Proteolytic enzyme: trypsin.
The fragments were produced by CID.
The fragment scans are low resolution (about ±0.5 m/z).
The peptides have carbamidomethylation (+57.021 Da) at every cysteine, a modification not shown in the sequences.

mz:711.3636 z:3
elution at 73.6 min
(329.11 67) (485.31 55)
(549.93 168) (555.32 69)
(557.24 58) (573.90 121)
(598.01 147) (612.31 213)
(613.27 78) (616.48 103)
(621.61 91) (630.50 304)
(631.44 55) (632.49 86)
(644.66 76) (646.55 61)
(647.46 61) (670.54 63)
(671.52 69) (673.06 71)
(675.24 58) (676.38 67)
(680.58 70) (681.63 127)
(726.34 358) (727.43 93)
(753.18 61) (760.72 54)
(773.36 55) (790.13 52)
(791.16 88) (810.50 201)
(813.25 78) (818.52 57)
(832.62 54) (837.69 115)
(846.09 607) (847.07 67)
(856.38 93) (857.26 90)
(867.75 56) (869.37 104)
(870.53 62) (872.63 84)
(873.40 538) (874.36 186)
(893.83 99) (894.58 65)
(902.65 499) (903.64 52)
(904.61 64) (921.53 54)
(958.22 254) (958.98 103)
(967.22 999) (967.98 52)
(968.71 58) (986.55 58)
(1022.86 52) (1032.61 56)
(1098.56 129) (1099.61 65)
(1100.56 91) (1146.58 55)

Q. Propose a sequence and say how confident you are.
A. AQEIADKIYNLFNGYTSGK, probability 99%

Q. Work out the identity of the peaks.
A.
329.11 b3
555.32 y5
573.90 b10^2
612.31 y6
613.27 y6 isotope
630.50 b11^2
632.49 y11^2
726.34 y7
727.43 y7 isotope
810.50 y14^2
846.09 y15^2
856.38 y8-17
869.37 b8
870.53 b8 isotope
873.40 y8
874.36 y8 isotope
902.65 y16^2
921.53 b16^2
958.22 y17-18^2
967.22 y17^2
986.55 y9
1032.61 b9
1100.56 y10
1146.58 b10

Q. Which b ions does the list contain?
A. b3, b8, b9, b10, b11 and b16.

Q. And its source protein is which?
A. Astrotactin-1 (Astn1, Q61137, Mus musculus), residues 1161 to 1179 (not unique: other genes encoding it, 1).

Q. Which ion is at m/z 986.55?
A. m/z 986.55 is assigned as y9, that is, the last 9 residues (LFNGYTSGK), charge 1+.

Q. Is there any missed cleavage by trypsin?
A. Total missed: 1 (after K7).